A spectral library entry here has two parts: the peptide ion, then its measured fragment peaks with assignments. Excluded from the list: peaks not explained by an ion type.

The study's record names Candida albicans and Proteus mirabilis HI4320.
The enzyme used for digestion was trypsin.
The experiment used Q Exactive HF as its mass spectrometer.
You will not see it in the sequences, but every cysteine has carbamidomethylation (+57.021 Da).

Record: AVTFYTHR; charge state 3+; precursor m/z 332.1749
120.08 <999> = immonium F
136.08 <341> = immonium Y
143.12 <579> = a2
158.09 <180> = y1-NH3
171.11 <82> = b2
175.12 <622> = y1
295.15 <125> = y2-NH3
312.18 <161> = y2
396.20 <78> = y3-NH3
413.23 <357> = y3
558.28 <51> = y4-H2O
559.27 <105> = y4-NH3
576.29 <582> = y4
723.36 <67> = y5
How sure: 99%